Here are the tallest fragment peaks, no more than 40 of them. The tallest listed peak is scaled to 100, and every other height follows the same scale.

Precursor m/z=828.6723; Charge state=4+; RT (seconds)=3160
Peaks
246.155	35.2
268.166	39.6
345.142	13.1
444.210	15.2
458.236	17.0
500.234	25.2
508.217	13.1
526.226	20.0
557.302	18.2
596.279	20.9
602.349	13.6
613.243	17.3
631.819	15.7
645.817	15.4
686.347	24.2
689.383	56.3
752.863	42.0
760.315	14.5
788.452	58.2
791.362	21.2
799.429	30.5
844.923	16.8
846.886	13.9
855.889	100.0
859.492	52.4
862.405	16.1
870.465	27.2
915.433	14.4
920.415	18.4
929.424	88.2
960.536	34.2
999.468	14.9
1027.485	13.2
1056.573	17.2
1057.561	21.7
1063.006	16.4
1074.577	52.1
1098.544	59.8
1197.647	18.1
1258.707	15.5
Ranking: {"EATSHPAPAHVPDAEAEFPVAINTAVSQEVVK": "fairly high"}
Modified residues: none
Calculated monoisotopic mass: 3310.6470 Da
Mass error: +4.0 ppm
Residues whose order the peaks leave open: E1-H5, P6-P8, P12-E17, P19-V20, Q28-K32
Assignments: 602.349 is y5 | 689.383 is y6 | 788.452 is y7 | 859.492 is y8 | 960.536 is y9 | 1074.577 is y10 | 1258.707 is y12 | 526.226 is b5 | 791.362 is b8 | 862.405 is b9 | 999.468 is b10 | 500.234 is b10++ | 1098.544 is b11 | 855.889 is b17++ | 929.424 is b18++ | 1027.485 is b20++ | 1063.006 is b21++ | 1056.573 is y10-H2O | 1057.561 is y10-NH3 | 508.217 is b5-H2O | 846.886 is b17-H2O++ | 920.415 is b18-H2O++ | 268.166 is PVA internal | 345.142 is SQE internal | 444.210 is VSQE internal | 613.243 is PDAEAE internal

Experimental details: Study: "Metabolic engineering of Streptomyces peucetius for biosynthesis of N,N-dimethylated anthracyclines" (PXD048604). The origin of the sample is Streptomyces peucetius subsp. caesius. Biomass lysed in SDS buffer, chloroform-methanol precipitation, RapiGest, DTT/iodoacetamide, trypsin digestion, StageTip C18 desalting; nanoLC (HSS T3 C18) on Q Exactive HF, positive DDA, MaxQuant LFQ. The proteins underwent trypsin digestion. How were the spectra acquired? On Q Exactive HF, using HCD.